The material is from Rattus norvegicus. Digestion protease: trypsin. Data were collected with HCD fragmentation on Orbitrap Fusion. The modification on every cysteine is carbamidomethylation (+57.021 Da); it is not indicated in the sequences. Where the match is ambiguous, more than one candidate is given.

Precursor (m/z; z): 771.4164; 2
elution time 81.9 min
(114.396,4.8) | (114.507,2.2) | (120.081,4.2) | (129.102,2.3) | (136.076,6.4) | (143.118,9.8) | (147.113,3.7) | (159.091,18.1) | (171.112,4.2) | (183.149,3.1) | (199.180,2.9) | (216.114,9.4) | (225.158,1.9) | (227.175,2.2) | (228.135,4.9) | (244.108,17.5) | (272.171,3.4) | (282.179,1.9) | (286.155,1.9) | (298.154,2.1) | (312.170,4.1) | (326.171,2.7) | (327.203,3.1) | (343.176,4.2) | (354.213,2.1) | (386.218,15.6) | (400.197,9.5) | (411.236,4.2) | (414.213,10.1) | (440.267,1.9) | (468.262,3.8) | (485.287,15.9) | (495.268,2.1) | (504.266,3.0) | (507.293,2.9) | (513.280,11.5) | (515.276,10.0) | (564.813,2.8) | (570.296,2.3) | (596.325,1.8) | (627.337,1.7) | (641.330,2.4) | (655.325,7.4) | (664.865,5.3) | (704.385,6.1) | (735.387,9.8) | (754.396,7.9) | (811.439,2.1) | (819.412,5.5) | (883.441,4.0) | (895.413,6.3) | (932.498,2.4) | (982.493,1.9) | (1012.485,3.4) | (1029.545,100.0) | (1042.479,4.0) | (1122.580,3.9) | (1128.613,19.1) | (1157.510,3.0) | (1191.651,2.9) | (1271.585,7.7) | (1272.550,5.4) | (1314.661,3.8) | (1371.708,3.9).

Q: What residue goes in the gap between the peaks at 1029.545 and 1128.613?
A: The spacing of 99.068 matches valine (V), whose residue mass is 99.068.

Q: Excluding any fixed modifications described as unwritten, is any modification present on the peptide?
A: No modification to report.

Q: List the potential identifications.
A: GIGWVPIDSLEVEK, 99%

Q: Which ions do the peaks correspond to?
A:
  129.102 y1-H2O
  143.118 a2
  147.113 y1
  159.091 imm W
  171.112 b2
  216.114 internal-GW-CO
  228.135 b3
  244.108 internal-GW
  286.155 internal-WV
  326.171 internal-PID
  343.176 internal-GWV
  386.218 a4
  414.213 b4
  485.287 a5
  495.268 b5-H2O
  504.266 y4
  513.280 b5
  515.276 y9++
  564.813 y10++
  655.325 internal-PIDSLE
  704.385 y6
  819.412 y7
  932.498 y8
  1029.545 y9
  1128.613 y10
  1371.708 y12

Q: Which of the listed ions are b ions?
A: b2, b3, b4 and b5.

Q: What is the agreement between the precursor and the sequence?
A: By calculation the m/z is 771.4141, which means an error of +2.9 ppm.